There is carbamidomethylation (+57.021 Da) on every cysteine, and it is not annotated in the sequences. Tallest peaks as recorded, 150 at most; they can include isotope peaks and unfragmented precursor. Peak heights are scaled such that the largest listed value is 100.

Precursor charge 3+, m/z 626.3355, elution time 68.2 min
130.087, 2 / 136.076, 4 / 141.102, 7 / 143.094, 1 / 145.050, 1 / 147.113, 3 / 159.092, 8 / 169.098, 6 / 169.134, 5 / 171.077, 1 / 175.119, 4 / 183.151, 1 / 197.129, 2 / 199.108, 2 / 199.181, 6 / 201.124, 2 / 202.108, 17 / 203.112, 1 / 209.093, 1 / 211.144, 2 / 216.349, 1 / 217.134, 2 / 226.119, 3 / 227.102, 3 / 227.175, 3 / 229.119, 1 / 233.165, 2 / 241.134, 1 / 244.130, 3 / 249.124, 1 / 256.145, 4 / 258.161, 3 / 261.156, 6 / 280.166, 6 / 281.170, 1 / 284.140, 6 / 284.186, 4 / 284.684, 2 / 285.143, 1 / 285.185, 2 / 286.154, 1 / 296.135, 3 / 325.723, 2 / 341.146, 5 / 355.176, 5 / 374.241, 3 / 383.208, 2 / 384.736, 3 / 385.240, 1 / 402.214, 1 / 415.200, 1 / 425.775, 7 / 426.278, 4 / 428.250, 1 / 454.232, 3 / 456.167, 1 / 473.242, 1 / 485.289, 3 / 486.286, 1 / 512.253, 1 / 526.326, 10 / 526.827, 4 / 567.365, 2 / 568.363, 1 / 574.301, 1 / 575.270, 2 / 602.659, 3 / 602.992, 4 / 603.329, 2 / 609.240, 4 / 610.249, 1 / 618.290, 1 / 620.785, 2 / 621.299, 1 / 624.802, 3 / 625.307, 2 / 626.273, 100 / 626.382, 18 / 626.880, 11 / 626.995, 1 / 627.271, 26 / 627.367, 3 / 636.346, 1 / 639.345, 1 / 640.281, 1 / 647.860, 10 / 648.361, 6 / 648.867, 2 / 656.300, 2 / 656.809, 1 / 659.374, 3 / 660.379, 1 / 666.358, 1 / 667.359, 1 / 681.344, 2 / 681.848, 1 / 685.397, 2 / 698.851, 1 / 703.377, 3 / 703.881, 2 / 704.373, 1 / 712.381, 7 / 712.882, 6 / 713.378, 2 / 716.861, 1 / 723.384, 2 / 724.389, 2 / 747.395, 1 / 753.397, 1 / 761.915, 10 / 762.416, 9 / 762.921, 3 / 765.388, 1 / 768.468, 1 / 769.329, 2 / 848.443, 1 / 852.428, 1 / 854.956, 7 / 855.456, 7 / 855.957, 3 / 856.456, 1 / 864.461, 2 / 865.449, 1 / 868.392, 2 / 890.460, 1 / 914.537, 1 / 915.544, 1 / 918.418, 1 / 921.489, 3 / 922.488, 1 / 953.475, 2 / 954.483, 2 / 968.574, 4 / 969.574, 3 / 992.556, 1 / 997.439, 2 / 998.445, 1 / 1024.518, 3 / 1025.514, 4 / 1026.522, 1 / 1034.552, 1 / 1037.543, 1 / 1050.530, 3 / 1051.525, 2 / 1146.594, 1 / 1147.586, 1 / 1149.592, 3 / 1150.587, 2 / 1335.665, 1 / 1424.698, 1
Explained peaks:
m/z 130.087: y1-NH3
m/z 141.102: a2
m/z 147.113: y1
m/z 159.092: immonium W
m/z 169.098: b2
m/z 244.130: y2-NH3
m/z 261.156: y2
m/z 355.176: b3
m/z 374.241: y3
m/z 383.208: internal PWV
m/z 415.200: internal WVE
m/z 512.253: internal PWVE
m/z 602.659: y16+++
m/z 602.992: y16+++ iso1
m/z 603.329: y16+++ iso2
m/z 636.346: internal PLRGPN[+0.9840]
m/z 639.345: y12-NH3++
m/z 647.860: y12++
m/z 648.361: y12++ iso1
m/z 648.867: y12++ iso2
m/z 659.374: y6
m/z 660.379: y6 iso1
m/z 703.377: y13-H2O++
m/z 703.881: y13-H2O++ iso1
m/z 712.381: y13++
m/z 712.882: y13++ iso1
m/z 713.378: y13++ iso2
m/z 753.397: y14-NH3++
m/z 761.915: y14++
m/z 762.416: y14++ iso1
m/z 762.921: y14++ iso2
m/z 854.956: y15++
m/z 855.456: y15++ iso1
m/z 855.957: y15++ iso2
m/z 856.456: y15++ iso3
Possible peptides:
- APWVEPLRGPN[+0.9840]GLDINK (0.95)
Monoisotopic mass: 1875.9843 Da
Precursor error: +0.2 ppm
Share of listed intensity explained: 26%
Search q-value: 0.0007
Species: Ectocarpus siliculosus
Residues the ladder does not order: P6-N11, G12-D14

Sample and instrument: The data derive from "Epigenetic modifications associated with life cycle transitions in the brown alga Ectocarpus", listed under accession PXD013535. The material is from Ectocarpus siliculosus. The sample: strain: Ec32; material: histones from isolated nuclei; extract: acid-extracted histones, SDS-PAGE gel band, protease digest. The protease here was trypsin. Peptides were fragmented with HCD and the spectra were recorded on Q Exactive HF-X.